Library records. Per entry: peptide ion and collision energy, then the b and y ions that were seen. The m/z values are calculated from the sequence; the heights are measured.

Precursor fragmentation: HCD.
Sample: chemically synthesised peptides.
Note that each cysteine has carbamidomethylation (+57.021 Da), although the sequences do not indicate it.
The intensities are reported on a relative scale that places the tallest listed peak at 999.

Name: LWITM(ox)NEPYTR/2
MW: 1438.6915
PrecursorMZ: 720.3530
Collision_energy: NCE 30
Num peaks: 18
175.12 50 y1
276.17 50 y2
300.17 999 b2
413.25 70 b3
439.23 20 y3
463.71 40 y7++
514.23 110 y8++
514.30 40 b4
536.28 529 y4
570.77 70 y9++
663.81 70 y10++
665.33 100 y5
779.37 270 y6
904.42 20 b7
926.40 240 y7
1027.45 809 y8
1140.54 579 y9
1326.61 20 y10

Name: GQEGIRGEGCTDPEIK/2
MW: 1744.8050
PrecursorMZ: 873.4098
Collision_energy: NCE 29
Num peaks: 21
147.11 60 y1
186.09 20 b2
260.20 200 y2
389.24 10 y3
486.29 699 y4
601.32 10 y5
630.77 40 b12++
641.34 30 b6
679.29 20 b13++
716.35 50 y13++
743.82 100 b14++
780.87 10 y14++
800.36 40 b15++
827.40 40 b8
919.42 20 y8
1044.45 20 b10
1105.48 20 y10
1145.50 30 b11
1260.53 999 b12
1486.62 190 b14
1599.71 50 b15

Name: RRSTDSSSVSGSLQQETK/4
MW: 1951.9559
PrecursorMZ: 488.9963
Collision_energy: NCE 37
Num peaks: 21
147.11 330 y1
248.16 190 y2
308.66 440 b5++
352.18 40 b6++
377.20 80 y3
395.69 170 b7++
439.21 999 b8++
488.74 410 b9++
489.25 440 y9++
505.26 170 y4
526.26 110 b15+++
532.26 150 b10++
560.77 360 b11++
604.29 320 b12++
633.32 260 y5
746.40 110 y6
790.38 40 b7
833.44 60 y7
877.41 50 b8
890.46 60 y8
977.49 60 y9

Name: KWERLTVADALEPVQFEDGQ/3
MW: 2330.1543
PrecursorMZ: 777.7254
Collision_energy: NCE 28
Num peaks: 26
147.08 440 y1
204.10 20 y2
319.12 40 y3
448.17 20 y4
492.78 30 b8++
550.30 110 b9++
585.82 250 b10++
595.24 40 y5
600.33 20 b4
642.36 300 b11++
706.88 999 b12++
723.29 30 y6
755.41 160 b13++
804.94 360 b14++
814.46 30 b6
868.97 569 b15++
913.53 50 b7
919.42 110 y8
942.50 170 b16++
1007.03 160 b17++
1064.54 80 b18++
1093.05 120 b19++
1099.59 50 b9
1170.63 40 b10
1283.71 40 b11
1412.75 90 b12

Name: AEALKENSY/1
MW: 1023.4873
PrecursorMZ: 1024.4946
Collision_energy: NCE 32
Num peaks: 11
201.09 300 b2
272.12 999 b3
383.16 40 y3
385.21 220 b4
513.30 70 b5
640.29 380 y5
642.35 370 b6
753.38 90 y6
756.39 160 b7
824.41 100 y7
843.42 100 b8

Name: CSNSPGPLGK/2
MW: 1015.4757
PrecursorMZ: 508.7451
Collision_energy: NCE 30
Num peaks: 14
147.11 100 y1
204.13 390 y2
248.07 320 b2
317.22 50 y3
362.11 150 b3
414.27 150 y4
449.14 170 b4
471.29 190 y5
568.35 999 y6
603.22 30 b6
655.38 370 y7
769.42 470 y8
813.36 30 b8
856.45 260 y9

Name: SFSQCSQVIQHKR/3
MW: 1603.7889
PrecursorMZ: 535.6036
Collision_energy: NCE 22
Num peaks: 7
235.11 150 b2
322.14 20 b3
498.29 30 y8++
578.31 110 y9++
642.34 90 y10++
685.85 999 y11++
759.39 10 y12++

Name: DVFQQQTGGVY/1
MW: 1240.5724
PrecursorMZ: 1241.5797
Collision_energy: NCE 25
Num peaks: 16
215.10 120 b2
281.15 20 y2
362.17 230 b3
395.19 30 y4
490.23 519 b4
496.24 90 y5
618.29 999 b5
624.30 629 y6
746.35 929 b6
752.36 470 y7
847.39 909 b7
880.42 190 y8
904.42 250 b8
961.44 779 b9
1027.48 150 y9
1060.51 859 b10

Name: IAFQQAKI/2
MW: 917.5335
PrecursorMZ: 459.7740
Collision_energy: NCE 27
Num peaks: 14
132.10 70 y1
185.13 599 b2
260.20 140 y2
331.23 90 y3
332.20 40 b3
367.71 240 y6++
394.23 20 b7++
403.23 30 y7++
459.29 190 y4
587.35 190 y5
659.35 50 b6
734.42 999 y6
787.45 40 b7
805.46 829 y7

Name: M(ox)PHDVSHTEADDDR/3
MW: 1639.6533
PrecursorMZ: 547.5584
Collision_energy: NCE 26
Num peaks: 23
175.12 250 y1
245.10 450 b2
290.15 999 y2
382.15 50 b3
405.17 100 y3
410.67 300 b7++
411.17 250 y7++
461.20 350 b8++
479.70 100 y8++
497.18 50 b4
523.21 50 y9++
525.72 200 b9++
561.24 50 b10++
572.75 100 y10++
591.24 350 y5
630.26 200 y11++
676.26 450 b12++
683.28 50 b6
698.79 850 y12++
720.28 250 y6
733.78 100 b13++
747.32 100 y13++
821.33 250 y7

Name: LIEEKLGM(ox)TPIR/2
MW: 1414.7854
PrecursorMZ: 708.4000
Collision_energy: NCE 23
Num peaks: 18
175.12 70 y1
227.18 180 b2
356.22 150 b3
385.26 180 y3
466.27 80 y8++
485.26 240 b4
486.30 80 y4
530.79 240 y9++
595.32 649 y10++
613.36 180 b5
633.34 60 y5
651.86 290 y11++
690.36 999 y6
726.44 500 b6
803.44 669 y7
931.54 290 y8
1060.58 210 y9
1189.62 270 y10

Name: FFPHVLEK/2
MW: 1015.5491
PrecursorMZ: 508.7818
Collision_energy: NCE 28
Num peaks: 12
147.11 40 y1
276.16 10 y2
295.14 180 b2
313.19 50 y5++
361.71 829 y6++
389.24 30 y3
435.25 90 y7++
488.31 60 y4
625.37 70 y5
722.42 999 y6
869.49 30 y7
870.45 20 b7

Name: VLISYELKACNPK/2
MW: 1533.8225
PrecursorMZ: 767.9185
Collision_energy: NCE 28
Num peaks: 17
147.11 166 y1
213.16 721 b2
244.17 278 y2
326.24 55 b3
413.28 55 b4
518.24 55 y4
561.78 166 y9++
589.28 389 y5
605.30 444 y10++
661.84 999 y11++
717.37 333 y6
718.38 278 y12++
830.46 278 y7
959.50 333 y8
1122.56 333 y9
1209.59 666 y10
1322.68 278 y11

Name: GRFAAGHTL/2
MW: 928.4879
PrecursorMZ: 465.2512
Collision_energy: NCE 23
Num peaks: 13
214.13 20 b2
233.15 250 y2
349.18 559 b7++
358.69 10 y7++
370.21 30 y3
399.70 999 b8++
427.23 20 y4
432.24 20 b4
498.27 20 y5
503.27 40 b5
560.29 120 b6
697.35 300 b7
716.37 20 y7